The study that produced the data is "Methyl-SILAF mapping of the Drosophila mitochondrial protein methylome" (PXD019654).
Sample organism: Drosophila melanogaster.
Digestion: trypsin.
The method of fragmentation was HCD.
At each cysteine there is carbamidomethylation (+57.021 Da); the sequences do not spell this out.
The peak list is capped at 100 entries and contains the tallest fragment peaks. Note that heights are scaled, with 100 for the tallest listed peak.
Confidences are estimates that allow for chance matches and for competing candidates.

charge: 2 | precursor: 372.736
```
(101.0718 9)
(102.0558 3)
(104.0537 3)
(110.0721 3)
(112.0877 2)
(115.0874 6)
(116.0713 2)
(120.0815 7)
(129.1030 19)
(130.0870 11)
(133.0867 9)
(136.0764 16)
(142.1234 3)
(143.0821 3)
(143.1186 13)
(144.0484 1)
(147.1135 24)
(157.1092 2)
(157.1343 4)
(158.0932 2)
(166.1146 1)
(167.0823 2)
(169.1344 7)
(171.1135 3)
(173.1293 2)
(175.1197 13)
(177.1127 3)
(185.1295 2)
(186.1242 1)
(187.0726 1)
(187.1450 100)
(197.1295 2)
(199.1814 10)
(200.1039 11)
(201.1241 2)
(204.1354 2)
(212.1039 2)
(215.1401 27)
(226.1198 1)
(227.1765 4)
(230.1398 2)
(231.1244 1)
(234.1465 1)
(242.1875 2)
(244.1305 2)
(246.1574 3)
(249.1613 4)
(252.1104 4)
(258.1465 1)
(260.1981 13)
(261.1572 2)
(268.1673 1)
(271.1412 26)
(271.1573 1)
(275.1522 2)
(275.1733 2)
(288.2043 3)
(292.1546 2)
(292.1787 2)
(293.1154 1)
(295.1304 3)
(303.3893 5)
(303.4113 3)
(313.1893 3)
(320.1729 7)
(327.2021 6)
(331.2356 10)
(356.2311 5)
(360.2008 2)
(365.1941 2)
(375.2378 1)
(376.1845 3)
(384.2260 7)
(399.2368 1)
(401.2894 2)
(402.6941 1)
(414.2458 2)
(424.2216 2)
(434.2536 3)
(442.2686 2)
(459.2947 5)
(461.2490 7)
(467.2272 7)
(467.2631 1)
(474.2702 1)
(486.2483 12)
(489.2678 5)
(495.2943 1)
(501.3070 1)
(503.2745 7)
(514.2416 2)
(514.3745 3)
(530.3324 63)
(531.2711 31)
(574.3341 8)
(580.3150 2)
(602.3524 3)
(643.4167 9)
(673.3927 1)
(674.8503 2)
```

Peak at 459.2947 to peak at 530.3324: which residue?
The step is 71.0377; alanine (A) has residue mass 71.0371 and matches it.

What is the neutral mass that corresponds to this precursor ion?
First m/z − 1.00728, then × 2: 743.457 Da.

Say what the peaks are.
a(2) = 187.1450, y(5) = 530.3324, b(2) = 215.1401, internal AQA = 271.1412, y(1) = 147.1135, y(1)-H2O = 129.1030, y(2) = 260.1981, y(1)-NH3 = 130.0870, internal AQ = 200.1039, y(3) = 331.2356, y(6) = 643.4167, imm(Q) = 101.0718, internal LAQA = 384.2260, y(4) = 459.2947, internal LA-CO = 157.1343, internal LAQ = 313.1893, internal LA = 185.1295, y(4)-NH3 = 442.2686, y(2)-H2O = 242.1875, b(2)-H2O = 197.1295, b(5)-H2O = 467.2631, b(3)-H2O = 268.1673

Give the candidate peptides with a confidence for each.
* TLAQAIK (prob. 0.99)

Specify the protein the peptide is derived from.
Helicase with zinc finger, isoform B (Helz, Q9VUH9), residues 841 to 847; it is shared, with other genes numbering 2.

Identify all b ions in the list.
b2.

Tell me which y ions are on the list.
y1, y2, y3, y4, y5 and y6.

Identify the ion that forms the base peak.
The peak at m/z 187.1450 is the ion a(2), which here means the first 2 residues (TL), charge 1+, minus CO.